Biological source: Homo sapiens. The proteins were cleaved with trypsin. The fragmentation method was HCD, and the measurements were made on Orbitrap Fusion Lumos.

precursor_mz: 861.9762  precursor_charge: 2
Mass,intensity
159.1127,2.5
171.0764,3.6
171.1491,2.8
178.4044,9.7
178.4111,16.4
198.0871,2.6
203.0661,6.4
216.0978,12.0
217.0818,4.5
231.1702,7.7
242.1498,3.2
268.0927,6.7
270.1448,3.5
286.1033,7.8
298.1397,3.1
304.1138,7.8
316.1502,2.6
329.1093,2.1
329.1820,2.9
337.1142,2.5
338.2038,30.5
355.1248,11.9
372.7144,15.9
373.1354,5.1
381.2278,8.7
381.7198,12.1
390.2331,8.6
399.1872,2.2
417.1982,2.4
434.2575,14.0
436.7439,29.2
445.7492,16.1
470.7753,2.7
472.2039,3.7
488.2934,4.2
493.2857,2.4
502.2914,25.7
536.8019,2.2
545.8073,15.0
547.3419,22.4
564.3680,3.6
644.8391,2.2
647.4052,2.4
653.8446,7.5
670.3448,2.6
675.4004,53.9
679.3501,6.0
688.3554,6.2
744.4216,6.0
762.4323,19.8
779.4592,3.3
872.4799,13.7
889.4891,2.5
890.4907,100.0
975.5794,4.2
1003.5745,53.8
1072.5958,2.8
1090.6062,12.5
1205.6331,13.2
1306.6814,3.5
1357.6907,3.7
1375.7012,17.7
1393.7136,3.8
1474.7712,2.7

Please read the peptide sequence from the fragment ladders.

The precursor at m/z 861.9762, charge 2+, has a neutral mass of 1721.938 Da.

b-ion series, N-terminus onward, starting at 1.007 (a proton):
b1 434.2575: +433.2502 = E with the terminal +304.21
b2 547.3419: +113.0844 = L/I
b3 675.4004: +128.0585 = Q
b4 762.4323: +87.0319 = S
b5 890.4907: +128.0584 = Q
b6 1003.5745: +113.0838 = L/I
b7 1090.6062: +87.0317 = S
b8 1205.6331: +115.0269 = D
b9 1306.6814: +101.0483 = T
b10 1393.7136: +87.0322 = S
What remains between the final b ion and the whole peptide (MH+, less water)? 311.22 = a gap (residues unknown)

So far the sequence reads (tmtpro)-ELQSQLSDTS[gap 311.22], with masses in place of the unread parts. L = Leu or Ile.

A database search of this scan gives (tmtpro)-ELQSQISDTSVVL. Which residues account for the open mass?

VVL weighs 311.221, for the gap of 311.22.
Calculated mass 1721.937 Da; observed 1721.938 Da.

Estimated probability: 99%
Identified fragments:
198.0871  QS-H2O internal
203.0661  SD internal
216.0978  QS internal
217.0818  DT internal
231.1702  y2
242.1498  LQ internal
286.1033  SDT-H2O internal
298.1397  ISD-H2O internal
304.1138  SDT internal
316.1502  ISD internal
329.1820  LQS internal
417.1982  ISDT internal
434.2575  b1
547.3419  b2
647.4052  a3
675.4004  b3
744.4216  b4-H2O
762.4323  b4
872.4799  b5-H2O
890.4907  b5
975.5794  a6
1003.5745  b6
1072.5958  b7-H2O
1090.6062  b7
1205.6331  b8
1306.6814  b9
1375.7012  b10-H2O
1393.7136  b10
1474.7712  b11-H2O